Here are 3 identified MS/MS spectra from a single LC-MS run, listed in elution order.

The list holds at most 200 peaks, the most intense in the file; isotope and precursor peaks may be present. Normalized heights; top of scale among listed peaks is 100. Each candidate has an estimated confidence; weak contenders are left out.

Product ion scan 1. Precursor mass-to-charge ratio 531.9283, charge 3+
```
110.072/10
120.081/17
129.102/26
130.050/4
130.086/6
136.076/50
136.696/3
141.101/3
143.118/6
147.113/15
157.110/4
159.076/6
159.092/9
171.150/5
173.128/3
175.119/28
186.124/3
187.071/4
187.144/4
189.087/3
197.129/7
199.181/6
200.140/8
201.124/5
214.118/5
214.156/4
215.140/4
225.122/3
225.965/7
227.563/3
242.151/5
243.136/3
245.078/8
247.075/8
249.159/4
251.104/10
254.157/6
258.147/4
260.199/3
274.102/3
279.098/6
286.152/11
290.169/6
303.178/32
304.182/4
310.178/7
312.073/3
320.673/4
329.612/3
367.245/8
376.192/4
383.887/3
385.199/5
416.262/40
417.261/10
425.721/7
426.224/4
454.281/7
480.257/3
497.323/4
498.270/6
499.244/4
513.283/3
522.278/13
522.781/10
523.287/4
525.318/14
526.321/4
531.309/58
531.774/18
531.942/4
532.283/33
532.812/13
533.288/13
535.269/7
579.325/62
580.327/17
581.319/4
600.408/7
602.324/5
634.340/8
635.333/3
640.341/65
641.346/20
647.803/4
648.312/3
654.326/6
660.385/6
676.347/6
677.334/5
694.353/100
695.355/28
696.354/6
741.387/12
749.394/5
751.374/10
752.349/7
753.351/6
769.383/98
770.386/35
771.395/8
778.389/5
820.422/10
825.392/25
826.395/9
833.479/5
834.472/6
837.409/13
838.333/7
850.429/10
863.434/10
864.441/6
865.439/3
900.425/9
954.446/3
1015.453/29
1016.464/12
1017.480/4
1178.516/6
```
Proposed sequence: RPLSADEMDYIQR (0.99)
Molecular formula: C67H108N20O23S | Calculated mass: 1592.7617 Da | Bonds covered: 10 of 12 | Precursor neutral mass: 1592.763 Da
What each peak is: y1+ 175.12 | y2+ 303.18 | y3+ 416.26 | y4+ 579.33 | y4++ 290.17 | y5+ 694.35 | y6+ 825.39 | y7+ 954.45 | b3+ 367.25 | b4+ 454.28 | b5+ 525.32 | b6+ 640.34 | b6++ 320.67 | b7+ 769.38 | b7++ 385.20 | b8+ 900.43 | b9+ 1015.45 | b10+ 1178.52 | y1-H2O+ 157.11 | y2-NH3+ 286.15 | y5-H2O+ 676.35 | y5-NH3+ 677.33 | b7-H2O+ 751.37 | b7-H2O++ 376.19 | a5+ 497.32 | a7+ 741.39 | int(SA) 159.08 | int(LS-CO) 173.13 | int(AD) 187.07 | int(LS) 201.12 | int(IQ-CO) 214.16 | int(IQ) 242.15 | int(DE) 245.08 | int(MD) 247.08 | int(DY-CO) 251.10 | int(SAD) 274.10 | int(DY) 279.10 | imm. Y 136.08 | y2+ iso1 304.18 | y3+ iso1 417.26 | b5+ iso1 526.32 | y4+ iso1 580.33 | b6+ iso1 641.35 | y5+ iso1 695.36 | y5+ iso2 696.35 | b7+ iso1 770.39 | b7+ iso2 771.40 | y6+ iso1 826.40 | b9+ iso1 1016.46

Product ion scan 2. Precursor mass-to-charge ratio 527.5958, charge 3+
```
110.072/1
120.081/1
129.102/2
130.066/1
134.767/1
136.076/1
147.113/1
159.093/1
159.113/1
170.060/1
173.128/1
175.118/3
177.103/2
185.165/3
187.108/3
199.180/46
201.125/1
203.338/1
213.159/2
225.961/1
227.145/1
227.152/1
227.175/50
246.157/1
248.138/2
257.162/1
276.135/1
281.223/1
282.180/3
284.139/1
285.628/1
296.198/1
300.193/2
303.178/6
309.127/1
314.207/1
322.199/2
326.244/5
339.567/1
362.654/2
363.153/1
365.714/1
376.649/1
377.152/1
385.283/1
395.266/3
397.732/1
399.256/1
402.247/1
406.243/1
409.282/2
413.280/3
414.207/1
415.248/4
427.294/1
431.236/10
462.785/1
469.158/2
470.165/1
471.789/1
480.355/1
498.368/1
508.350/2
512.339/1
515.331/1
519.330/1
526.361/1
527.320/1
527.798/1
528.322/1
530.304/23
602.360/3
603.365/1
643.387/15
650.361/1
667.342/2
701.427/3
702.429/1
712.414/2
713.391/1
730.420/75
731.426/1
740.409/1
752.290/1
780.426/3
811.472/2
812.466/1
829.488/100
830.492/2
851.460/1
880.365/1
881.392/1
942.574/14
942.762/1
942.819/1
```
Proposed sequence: HGNC[+57.0215]PWQVSLLNR (0.90)
Molecular formula: C68H105N23O19S | Calculated mass: 1579.7678 Da | Bonds covered: 8 of 12 | Precursor neutral mass: 1579.766 Da
What each peak is: y1+ 175.12 | y3+ 402.25 | y4+ 515.33 | y5+ 602.36 | y6+ 701.43 | y7+ 829.49 | y7++ 415.25 | b3+ 309.13 | b4+ 469.16 | b6+ 752.29 | b6++ 376.65 | y7-H2O+ 811.47 | y7-NH3+ 812.47 | y7-H2O++ 406.24 | int(VSL-H2O) 282.18 | int(SLL-H2O) 296.20 | int(VSL) 300.19 | int(SLL) 314.21 | imm. H 110.07 | imm. W 159.09 | b6++ iso1 377.15 | b4+ iso1 470.17 | y5+ iso1 603.37 | y6+ iso1 702.43 | y7+ iso1 830.49
Probably co-isolated: ILVSLVQGAR [z=2] - b2+ 227.18 | y2+ 246.16 | y3+ 303.18 | b3+ 326.24 | y4+ 431.24 | b5+ 526.36 | y5+ 530.30 | y6+ 643.39 | y7+ 730.42 | y9+ 942.57

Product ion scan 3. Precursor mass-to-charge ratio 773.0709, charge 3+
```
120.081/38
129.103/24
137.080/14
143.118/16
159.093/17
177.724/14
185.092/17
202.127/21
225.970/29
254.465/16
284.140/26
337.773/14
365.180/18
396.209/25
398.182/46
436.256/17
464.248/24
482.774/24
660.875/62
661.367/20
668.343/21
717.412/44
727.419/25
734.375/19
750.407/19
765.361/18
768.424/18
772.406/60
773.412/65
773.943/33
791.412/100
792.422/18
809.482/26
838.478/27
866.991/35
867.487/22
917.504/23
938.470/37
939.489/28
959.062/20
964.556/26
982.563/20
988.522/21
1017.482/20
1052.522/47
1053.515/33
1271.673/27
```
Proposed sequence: QPVGVSSIITPWNFPSAM[+15.9949]ITR (0.90)
Molecular formula: C105H165N27O30S | Calculated mass: 2316.1936 Da | Bonds covered: 5 of 20 | Precursor neutral mass: 2316.191 Da
What each peak is: y7+ 791.41 | y7++ 396.21 | y8+ 938.47 | y9+ 1052.52 | y11++ 668.34 | b8+ 768.42 | b10+ 982.56 | y18-NH3++ 988.52 | b4-NH3+ 365.18 | b5-NH3+ 464.25 | b8-H2O+ 750.41 | b10-H2O+ 964.56 | int(PWN) 398.18 | imm. F 120.08 | imm. W 159.09 | y7+ iso1 792.42

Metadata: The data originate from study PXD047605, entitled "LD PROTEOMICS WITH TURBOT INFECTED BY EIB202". The sample analysed here came from Scophthalmus maximus. The sample: material: liver lipid droplets; time: 48 hours post-injection; treatment: PBS injection (control). The digestion used trypsin. Recorded with HCD fragmentation (instrument: Q Exactive HF).